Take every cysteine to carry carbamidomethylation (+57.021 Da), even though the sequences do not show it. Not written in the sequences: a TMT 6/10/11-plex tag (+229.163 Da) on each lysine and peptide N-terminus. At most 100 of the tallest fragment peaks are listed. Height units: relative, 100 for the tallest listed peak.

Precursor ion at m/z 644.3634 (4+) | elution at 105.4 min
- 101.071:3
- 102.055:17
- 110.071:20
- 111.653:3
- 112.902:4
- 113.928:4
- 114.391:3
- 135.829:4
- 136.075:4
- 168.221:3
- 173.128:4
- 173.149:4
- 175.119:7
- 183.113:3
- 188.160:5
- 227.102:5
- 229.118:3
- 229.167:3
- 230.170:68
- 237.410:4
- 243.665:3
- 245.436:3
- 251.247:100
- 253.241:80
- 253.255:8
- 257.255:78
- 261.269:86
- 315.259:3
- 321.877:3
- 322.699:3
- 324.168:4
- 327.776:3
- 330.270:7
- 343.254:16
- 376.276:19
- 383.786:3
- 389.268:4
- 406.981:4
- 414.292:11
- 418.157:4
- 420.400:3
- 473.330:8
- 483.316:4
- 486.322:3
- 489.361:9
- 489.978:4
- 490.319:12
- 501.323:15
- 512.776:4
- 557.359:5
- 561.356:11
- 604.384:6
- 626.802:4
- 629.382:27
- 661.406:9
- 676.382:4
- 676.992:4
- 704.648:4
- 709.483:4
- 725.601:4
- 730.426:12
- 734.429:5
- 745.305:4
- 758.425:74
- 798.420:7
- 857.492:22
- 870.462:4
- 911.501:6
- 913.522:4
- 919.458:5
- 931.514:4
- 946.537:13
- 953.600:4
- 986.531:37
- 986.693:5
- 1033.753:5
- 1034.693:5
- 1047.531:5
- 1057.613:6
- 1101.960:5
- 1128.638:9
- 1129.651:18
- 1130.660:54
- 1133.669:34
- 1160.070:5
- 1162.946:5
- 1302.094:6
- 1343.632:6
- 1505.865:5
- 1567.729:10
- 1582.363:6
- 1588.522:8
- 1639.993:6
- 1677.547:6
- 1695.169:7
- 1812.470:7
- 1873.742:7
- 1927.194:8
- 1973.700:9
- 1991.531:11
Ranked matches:
1. LASQEVELAQKNEDANK (very strong, 99%)
Modified residues: only the fixed ones
Chemical formula: C102[13C]12H191N26[15N]3O37
Intensity explained: 30%
Bonds covered: 11 of 16
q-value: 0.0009
Precursor neutral mass: 2573.424 Da
Explained peaks:
- 376.276: y1 +K
- 490.319: y2 +N
- 561.356: y3 +A
- 676.382: y4 +D
- 343.254: b1 +L
- 414.292: b2 +A
- 501.323: b3 +S
- 629.382: b4 +Q
- 758.425: b5 +E
- 857.492: b6 +V
- 986.531: b7 +E
- 483.316: b3-H2O
- 315.259: a1
- 473.330: a3
- 730.426: a5
- 557.359: int AQK
- 101.071: Q immonium
- 102.055: E immonium
- 230.170: whole tag

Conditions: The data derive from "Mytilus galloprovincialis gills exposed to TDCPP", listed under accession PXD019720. organism=Mytilus galloprovincialis. Experimental condition: run type: fraction series; material: gills; mixed conditions: control, solvent control (acetone) and TDCPP 10 µg/L at 7 and 28 days; extract: high pH reversed-phase peptide fraction; fraction: fraction 4. Digestion: trypsin. Measured on LTQ Orbitrap Elite.